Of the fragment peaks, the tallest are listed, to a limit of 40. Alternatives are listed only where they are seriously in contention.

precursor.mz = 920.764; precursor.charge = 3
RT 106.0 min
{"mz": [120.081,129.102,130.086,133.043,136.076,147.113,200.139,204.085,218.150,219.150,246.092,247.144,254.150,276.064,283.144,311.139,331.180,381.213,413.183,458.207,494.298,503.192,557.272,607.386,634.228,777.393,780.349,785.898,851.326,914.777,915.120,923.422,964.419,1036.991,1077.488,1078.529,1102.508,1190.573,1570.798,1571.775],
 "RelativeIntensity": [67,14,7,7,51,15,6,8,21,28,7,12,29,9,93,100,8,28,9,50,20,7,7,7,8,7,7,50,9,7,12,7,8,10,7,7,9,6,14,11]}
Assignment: FYFVMGGIC(cam)DPGNSHENDIILYAK (prob. 90%)
Formula: C125H182N30O37S2
Share of listed intensity explained: 81%
Protein: Reelin (RELN, P78509)
Residues whose order the peaks leave open: F1-Y2, G6-I8, C9-D10, P11-I19
Ion assignments: b2 at 311.139 | a2 at 283.144 | immonium F at 120.081 | immonium Y at 136.076 | b3 at 458.207 | y14^2 at 785.898 | int. FV-CO at 219.150 | y3 at 381.213 | y2 at 218.150 | y4 at 494.298 | y1 at 147.113 | y1-H2O at 129.102 | y14 at 1570.798 | int. FV at 247.144 | y19^2 at 1036.991 | int. C(cam)D at 276.064 | y20^2 at 1102.508 | y16^2 at 923.422 | y5 at 607.386 | y1-NH3 at 130.086 | int. MGG at 246.092 | b4 at 557.272 | immonium C(cam) at 133.043 | y2-H2O at 200.139

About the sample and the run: Sample from Homo sapiens. Experimental condition: material: cerebrospinal fluid; method: label-free nanoLC-MS/MS, Q Exactive DDA Top12. Fragmentation: HCD.